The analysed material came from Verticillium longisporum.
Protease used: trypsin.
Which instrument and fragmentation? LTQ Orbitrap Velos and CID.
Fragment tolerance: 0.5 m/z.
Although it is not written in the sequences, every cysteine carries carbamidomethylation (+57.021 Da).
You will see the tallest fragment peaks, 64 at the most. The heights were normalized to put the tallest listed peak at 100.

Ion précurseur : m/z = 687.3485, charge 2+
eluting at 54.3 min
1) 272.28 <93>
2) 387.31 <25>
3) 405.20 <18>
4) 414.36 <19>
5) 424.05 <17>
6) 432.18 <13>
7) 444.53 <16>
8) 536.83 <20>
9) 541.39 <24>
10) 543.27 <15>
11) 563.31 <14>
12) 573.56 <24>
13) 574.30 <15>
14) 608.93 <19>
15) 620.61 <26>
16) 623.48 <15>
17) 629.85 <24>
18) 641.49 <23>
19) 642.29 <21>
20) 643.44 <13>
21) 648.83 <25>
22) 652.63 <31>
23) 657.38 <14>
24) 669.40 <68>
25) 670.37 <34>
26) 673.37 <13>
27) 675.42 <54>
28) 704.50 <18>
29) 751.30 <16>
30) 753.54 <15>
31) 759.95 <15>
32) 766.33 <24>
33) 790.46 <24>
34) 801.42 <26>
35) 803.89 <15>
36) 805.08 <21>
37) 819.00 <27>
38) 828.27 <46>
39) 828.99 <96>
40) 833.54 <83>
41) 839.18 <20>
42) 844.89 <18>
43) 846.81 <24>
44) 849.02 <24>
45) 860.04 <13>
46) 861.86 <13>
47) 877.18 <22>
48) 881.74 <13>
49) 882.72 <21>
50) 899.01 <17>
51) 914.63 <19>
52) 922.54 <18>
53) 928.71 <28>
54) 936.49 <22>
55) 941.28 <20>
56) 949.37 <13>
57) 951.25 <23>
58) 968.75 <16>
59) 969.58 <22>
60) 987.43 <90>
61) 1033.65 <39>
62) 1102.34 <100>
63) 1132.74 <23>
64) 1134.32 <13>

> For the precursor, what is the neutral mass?
1372.682 Da, which is the difference m/z − 1.00728 multiplied by 2.

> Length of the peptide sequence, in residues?
12 residues long.

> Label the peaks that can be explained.
272.28 y2 +PR | 387.31 y3 +D | 704.50 y5 +MW | 833.54 y6 +E | 1033.65 y8 +SL | 1132.74 y9 +V | 623.48 y10^2 +L | 541.39 b6 | 801.42 b8 +EM | 987.43 b9 +W | 969.58 b9-18

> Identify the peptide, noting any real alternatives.
AGLVSLEMWDPR
Reliability: high

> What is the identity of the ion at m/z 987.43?
The identity of the m/z 987.43 peak is b9: the first 9 residues (AGLVSLEMW), charge 1+.

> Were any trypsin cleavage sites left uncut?
No, none.

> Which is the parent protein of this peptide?
Peripheral subunit-binding (PSBD) domain-containing protein (BN1723_009910, A0A0G4KTP7), residues 758 to 769; the same sequence is also encoded elsewhere (other genes: 5).